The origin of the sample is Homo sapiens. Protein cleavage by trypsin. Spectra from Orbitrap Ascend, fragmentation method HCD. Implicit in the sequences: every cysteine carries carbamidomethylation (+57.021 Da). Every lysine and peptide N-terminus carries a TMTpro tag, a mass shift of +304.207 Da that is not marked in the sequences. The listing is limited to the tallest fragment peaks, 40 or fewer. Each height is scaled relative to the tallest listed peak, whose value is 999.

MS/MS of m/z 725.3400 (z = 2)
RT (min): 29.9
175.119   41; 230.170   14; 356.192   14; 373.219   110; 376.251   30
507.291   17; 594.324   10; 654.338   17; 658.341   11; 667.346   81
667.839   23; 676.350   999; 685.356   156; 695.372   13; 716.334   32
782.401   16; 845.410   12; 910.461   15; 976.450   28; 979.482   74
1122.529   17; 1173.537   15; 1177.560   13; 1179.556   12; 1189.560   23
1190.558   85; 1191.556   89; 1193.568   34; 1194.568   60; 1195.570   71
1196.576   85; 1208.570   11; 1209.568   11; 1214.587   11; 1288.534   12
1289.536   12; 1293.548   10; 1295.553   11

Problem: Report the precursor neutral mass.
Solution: The neutral mass is 1448.665 Da, from (m/z − 1.00728) × 2.

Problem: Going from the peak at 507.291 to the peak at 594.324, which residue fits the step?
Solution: Gap of 87.033 observed, consistent with residue mass 87.032 for serine (S).

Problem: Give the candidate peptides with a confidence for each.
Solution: AMSTSQS(+79.97)PTR [0.99]

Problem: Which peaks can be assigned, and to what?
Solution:
* 175.119 = y1
* 373.219 = y3
* 376.251 = b1
* 507.291 = b2
* 594.324 = b3
* 695.372 = b4
* 782.401 = b5
* 910.461 = b6
* 356.192 = y3-NH3
* 845.410 = y8-H3PO4
* 976.450 = y9-H3PO4
* 979.482 = b7-H3PO4
* 676.350 = precursor-H3PO4++
* 716.334 = precursor-H2O++

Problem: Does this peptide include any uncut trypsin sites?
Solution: Zero.

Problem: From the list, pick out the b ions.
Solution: b1, b2, b3, b4, b5 and b6.

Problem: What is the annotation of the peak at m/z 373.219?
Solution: The m/z 373.219 peak is y3, meaning the last 3 residues (PTR), charge 1+.